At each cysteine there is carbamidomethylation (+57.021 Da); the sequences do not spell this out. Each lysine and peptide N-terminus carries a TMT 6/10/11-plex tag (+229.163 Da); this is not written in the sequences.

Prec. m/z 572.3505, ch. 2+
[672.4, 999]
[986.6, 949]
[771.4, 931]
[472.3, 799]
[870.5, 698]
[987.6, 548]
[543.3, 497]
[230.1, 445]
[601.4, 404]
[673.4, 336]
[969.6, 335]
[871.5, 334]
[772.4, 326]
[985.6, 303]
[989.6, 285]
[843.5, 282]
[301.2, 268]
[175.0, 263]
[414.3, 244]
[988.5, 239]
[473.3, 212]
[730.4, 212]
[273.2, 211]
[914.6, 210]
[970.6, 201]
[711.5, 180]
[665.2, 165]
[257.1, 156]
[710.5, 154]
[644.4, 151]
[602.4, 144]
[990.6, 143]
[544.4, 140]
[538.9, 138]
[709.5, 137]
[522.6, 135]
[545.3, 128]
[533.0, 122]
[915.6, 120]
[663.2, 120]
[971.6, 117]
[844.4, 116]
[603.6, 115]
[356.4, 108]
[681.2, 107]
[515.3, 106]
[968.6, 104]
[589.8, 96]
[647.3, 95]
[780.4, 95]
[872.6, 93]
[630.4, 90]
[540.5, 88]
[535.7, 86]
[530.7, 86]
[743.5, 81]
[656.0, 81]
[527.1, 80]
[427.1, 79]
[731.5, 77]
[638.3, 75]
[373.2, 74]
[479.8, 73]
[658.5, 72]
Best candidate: ALEEVVVR - 0.99
Formula: C48[13C]4H91N12[15N]O15 | Intensity explained: 58% | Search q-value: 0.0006 | Observed mass: 1142.686 Da
Fragment matches:
y1: 175.0
y2-NH3: 257.1
a1: 273.2
b1: 301.2
y3: 373.2
b2: 414.3
y4: 472.3
y4 13C: 473.3
a3: 515.3
b3: 543.3
b3 13C: 544.4
y5: 601.4
y5 13C: 602.4
a4: 644.4
b4: 672.4
b4 13C: 673.4
y6: 730.4
y6 13C: 731.5
a5: 743.5
b5: 771.4
b5 13C: 772.4
y7: 843.5
y7 13C: 844.4
b6: 870.5
b6 13C: 871.5
b7: 969.6
b7 13C: 970.6

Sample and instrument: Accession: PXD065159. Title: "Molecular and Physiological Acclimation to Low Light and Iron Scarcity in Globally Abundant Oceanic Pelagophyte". The sample analysed here came from Pelagomonas calceolata. Sample details: strain: CCMP1756; material: cells; medium: Aquil synthetic seawater; mixed conditions: iron replete, deplete and resupply at high and low light, day and night, plus pooled reference; fraction: 4. Proteolysis: trypsin. Note that the data were acquired on LTQ Orbitrap Velos with CID fragmentation. The fragment scans are low resolution (about ±0.5 m/z).